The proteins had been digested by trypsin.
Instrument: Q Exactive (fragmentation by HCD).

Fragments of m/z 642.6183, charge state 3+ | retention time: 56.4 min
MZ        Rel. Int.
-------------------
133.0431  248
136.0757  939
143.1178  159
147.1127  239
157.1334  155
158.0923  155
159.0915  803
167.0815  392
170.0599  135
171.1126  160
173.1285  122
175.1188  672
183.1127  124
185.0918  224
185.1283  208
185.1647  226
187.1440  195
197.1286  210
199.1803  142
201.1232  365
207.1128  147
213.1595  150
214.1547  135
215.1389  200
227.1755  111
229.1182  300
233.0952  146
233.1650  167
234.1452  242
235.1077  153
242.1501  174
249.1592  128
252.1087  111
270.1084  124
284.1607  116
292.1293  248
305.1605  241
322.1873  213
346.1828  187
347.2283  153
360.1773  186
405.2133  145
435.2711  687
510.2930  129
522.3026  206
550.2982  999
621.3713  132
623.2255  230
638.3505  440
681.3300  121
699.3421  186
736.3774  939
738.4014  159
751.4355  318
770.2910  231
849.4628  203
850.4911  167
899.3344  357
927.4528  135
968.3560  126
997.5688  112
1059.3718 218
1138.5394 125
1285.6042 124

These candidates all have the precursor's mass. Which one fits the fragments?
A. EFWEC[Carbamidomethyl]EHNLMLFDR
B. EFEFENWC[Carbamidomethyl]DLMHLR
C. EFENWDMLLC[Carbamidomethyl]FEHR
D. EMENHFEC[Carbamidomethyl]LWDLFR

EMENHFEC[Carbamidomethyl]LWDLFR, candidate D.

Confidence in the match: 0.99
Peak assignments: imm(C(cam)) 133.0431; y1-NH3 158.0923; imm(W) 159.0915; y1 175.1188; internal-DL-CO 201.1232; internal-DL 229.1182; a2 233.0952; internal-NH 252.1087; y2-NH3 305.1605; y2 322.1873; y5-NH3++ 360.1773; y3 435.2711; y4 550.2982; b5-H2O 623.2255; y5 736.3774; b6-H2O 770.2910; y6 849.4628; b7-H2O 899.3344; b8-H2O 1059.3718; y8 1138.5394; y9 1285.6042
Likely interfering peptide: QISGAGGQLDFVLGAYLSK (3+), giving y1 147.1127; y2 234.1452; b2 242.1501; y3 347.2283; y4 510.2930; y6 638.3505; b8 699.3421; y7 751.4355; b10 927.4528; y9 997.5688